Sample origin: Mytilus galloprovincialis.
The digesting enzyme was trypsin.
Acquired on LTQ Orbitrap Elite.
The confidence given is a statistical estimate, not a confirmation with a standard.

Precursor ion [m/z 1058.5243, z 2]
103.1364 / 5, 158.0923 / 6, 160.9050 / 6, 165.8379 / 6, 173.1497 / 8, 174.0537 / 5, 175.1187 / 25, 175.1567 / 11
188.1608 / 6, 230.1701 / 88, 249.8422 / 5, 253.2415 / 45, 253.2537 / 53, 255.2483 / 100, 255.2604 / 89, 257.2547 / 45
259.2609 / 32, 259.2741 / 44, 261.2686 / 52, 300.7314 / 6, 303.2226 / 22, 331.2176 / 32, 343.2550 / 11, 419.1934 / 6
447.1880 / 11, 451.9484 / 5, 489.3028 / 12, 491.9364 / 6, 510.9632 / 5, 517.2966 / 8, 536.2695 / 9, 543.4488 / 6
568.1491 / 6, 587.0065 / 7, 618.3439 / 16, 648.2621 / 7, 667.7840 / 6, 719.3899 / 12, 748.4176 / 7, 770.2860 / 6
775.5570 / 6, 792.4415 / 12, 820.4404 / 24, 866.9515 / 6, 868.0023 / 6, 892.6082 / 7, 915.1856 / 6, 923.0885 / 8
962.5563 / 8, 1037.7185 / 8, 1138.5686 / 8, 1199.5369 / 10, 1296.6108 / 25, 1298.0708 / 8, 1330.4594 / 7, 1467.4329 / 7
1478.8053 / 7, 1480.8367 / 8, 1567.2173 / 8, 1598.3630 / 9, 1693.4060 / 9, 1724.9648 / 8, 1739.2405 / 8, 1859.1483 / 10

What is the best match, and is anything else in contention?
(+229.16)-TWTTTPYGESNLMMVR
Estimated confidence: secure

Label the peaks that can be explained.
y1 175.1187, y4 536.2695, y11 1296.6108, b1 331.2176, b2 517.2966, b3 618.3439, b4 719.3899, b5 820.4404, y1-NH3 158.0923, a1 303.2226, a2 489.3028, a5 792.4415, cleaved tag 230.1701

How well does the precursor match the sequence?
Calculation gives m/z 1058.5239, hence an error of +0.4 ppm.